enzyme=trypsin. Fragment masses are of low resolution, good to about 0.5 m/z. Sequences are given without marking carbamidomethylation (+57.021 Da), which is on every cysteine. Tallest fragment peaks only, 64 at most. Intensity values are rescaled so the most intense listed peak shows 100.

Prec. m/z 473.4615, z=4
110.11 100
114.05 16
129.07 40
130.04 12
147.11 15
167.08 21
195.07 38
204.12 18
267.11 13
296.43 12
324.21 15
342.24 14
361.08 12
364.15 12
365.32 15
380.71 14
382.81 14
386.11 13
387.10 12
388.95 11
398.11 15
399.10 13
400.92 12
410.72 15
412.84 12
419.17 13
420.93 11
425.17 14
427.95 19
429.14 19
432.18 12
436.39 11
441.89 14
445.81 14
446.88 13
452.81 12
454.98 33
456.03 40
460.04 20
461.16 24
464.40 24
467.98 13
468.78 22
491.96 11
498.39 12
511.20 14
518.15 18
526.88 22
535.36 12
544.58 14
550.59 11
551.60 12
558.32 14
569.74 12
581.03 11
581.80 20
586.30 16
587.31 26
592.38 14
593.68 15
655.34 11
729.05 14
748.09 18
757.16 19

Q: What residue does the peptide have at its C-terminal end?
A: That is lysine (K).

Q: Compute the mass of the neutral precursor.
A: That works out to 1889.817 Da: (m/z − 1.00728) × 4.

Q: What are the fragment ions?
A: immonium H 110.11, b(1) 114.05, y(1)-18 129.07, y(1) 147.11, b(2)-18 167.08, y(2) 204.12, y(4) 398.11, y(9)(2+) 498.39, y(10)(2+) 526.88, y(5) 535.36, b(11)(2+) 581.80, y(6) 592.38, y(14)(2+) 757.16

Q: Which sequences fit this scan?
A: {"(+42.01)-AAGHGHEHGHEHGHGHGK": 0.99}

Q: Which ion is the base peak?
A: The m/z 110.11 peak is immonium H, meaning the immonium ion of histidine.